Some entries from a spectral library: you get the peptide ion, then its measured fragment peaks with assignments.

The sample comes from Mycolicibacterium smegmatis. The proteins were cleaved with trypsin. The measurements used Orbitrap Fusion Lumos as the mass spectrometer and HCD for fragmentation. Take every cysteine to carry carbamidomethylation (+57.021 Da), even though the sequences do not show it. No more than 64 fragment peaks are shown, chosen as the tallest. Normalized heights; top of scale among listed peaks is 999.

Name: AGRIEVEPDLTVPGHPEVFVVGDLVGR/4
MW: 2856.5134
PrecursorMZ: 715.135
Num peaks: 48
169.175 73
178.224 141
183.544 77
213.086 325 internal-PD
233.410 79
241.279 100
261.783 82
262.138 152
292.139 172 internal-PGH
313.682 129 b6^2+
326.169 126 internal-VEP
331.208 99 y3
336.062 96
343.359 105
360.851 91
432.723 105
441.564 92
444.291 147 y4
449.692 179
508.278 97
527.291 148 b5
563.745 104
565.549 89
582.305 299 b11-H2O^2+
616.338 394 y6
626.356 159 b6
632.336 87 b12-NH3^2+
649.589 101
654.521 169
689.786 123
755.401 891 b7
789.420 999 y15^2+
814.473 121 y8
838.953 236 y16^2+
867.339 233
889.480 188 y17^2+
910.706 167
946.018 147 y18^2+
949.475 132 b9-H2O
961.537 135 y9
967.479 390 b9
982.383 177
1052.569 130
1163.602 187 b11-H2O
1281.681 111
1286.703 451 y12
1429.997 105
1457.914 122
Est. probability: 99%

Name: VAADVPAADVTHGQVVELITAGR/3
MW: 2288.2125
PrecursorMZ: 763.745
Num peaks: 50
171.112 153 b2
178.209 118
178.225 111
178.235 44
187.107 39
187.144 37
216.097 79
236.665 37
242.149 42 b3
258.108 88 internal-AAD
271.525 32
286.140 46 internal-ADV
304.072 35
329.180 106 a4
357.176 240 b4
383.194 36 internal-ADVP
385.208 50
395.180 86
404.225 48 y4
428.249 108
437.249 107
454.230 64 internal-PAADV
496.769 46
497.271 54
517.306 47 y5
518.786 52
520.311 44
630.388 41 y6
640.357 69 y12^2+
692.334 57
725.356 81
759.433 64 y7
789.352 190
833.447 49 y16^2+
858.504 57 y8
862.464 65
868.964 81 y17^2+
877.409 49
912.506 50
917.491 999 y18^2+
957.572 53 y9
976.507 132
1024.537 42 y20^2+
1060.057 74 y21^2+
1095.570 49 y22^2+
1142.646 187 y11
1279.706 130 y12
1380.744 60 y13
1381.760 72
1489.489 37
Est. probability: 99%